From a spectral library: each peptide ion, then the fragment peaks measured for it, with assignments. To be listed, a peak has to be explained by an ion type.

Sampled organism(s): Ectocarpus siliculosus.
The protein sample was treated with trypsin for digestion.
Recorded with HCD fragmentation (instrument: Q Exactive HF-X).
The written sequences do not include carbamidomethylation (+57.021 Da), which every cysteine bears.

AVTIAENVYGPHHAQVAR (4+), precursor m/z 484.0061
136.076 / 48.06 [Imm-Y]
143.118 / 73.66 [a(2)]
171.113 / 29.63 [b(2)]
173.093 / 11.01 [int. AE-CO]
175.119 / 34.99 [y(1)]
187.145 / 100.00 [int. TI-CO]
201.087 / 13.03 [int. AE]
201.122 / 6.80 [int. VT]
215.140 / 34.79 [int. TI]
235.121 / 6.72 [int. PH]
254.149 / 8.78 [b(3)-H2O]
272.161 / 9.32 [b(3)]
315.130 / 17.13 [int. AEN]
341.191 / 7.10 [y(6)^2]
409.723 / 14.42 [y(7)^2]
458.249 / 21.64 [y(8)^2]
473.284 / 7.61 [y(4)]
486.760 / 44.18 [y(9)^2]
544.321 / 25.52 [y(5)]
568.293 / 72.99 [y(10)^2]
617.827 / 16.49 [y(11)^2]
666.338 / 6.57 [y(12)-NH3^2]
674.849 / 24.31 [y(12)^2]
681.380 / 37.03 [y(6)]
730.364 / 6.96 [y(13)-H2O^2]
730.859 / 9.13 [y(13)-H2O^2+i]
739.370 / 17.75 [y(13)^2]
774.888 / 56.99 [y(14)^2]
818.440 / 8.21 [y(7)]
915.496 / 9.90 [y(8)]
972.512 / 20.04 [y(9)]
1135.580 / 14.91 [y(10)]
Est. probability: 99%